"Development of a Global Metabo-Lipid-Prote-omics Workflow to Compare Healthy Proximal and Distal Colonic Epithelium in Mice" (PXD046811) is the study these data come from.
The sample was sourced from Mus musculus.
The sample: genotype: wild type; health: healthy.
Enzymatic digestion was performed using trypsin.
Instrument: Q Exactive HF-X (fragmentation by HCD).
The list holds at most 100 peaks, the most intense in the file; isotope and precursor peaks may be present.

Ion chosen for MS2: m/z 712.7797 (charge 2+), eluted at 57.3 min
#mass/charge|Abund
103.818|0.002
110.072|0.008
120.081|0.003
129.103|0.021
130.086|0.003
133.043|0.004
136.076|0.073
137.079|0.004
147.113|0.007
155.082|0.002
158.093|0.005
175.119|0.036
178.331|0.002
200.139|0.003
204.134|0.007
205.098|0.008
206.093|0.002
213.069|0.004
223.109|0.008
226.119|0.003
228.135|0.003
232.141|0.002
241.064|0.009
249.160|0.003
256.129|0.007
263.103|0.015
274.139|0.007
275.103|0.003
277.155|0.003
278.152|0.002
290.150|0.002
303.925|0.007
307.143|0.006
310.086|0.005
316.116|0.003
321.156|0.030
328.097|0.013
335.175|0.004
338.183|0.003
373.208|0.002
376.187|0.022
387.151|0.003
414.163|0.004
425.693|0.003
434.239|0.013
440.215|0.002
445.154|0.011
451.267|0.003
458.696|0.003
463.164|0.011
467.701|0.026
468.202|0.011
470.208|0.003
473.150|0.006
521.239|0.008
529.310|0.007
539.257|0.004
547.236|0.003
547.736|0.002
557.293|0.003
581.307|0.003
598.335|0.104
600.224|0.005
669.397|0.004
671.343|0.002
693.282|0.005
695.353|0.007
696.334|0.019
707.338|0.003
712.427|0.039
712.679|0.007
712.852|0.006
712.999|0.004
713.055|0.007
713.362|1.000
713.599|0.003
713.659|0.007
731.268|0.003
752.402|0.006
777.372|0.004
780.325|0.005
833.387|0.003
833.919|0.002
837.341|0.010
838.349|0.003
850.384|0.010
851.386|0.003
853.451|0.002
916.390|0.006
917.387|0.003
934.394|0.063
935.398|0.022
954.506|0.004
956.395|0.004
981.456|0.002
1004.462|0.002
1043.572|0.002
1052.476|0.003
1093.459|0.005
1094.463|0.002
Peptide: C(pyrocam)PSYPGSGDGEMGK
ID confidence: 75%
Measured neutral mass: 1423.545 Da
Assigned peaks:
129.103,y1-H2O
130.086,y1-NH3
136.076,imm. Y
137.079,imm. Y iso1
147.113,y1
204.134,y2
213.069,a2
241.064,b2
310.086,b3-H2O
328.097,b3
335.175,y3
414.163,internal PGSGD
458.696,y10-H2O 2+
467.701,y10 2+
468.202,y10 2+ iso1
473.150,b4-H2O
521.239,y5
693.282,y7
780.325,y8
837.341,y9
838.349,y9 iso1
916.390,y10-H2O
917.387,y10-H2O iso1
934.394,y10
935.398,y10 iso1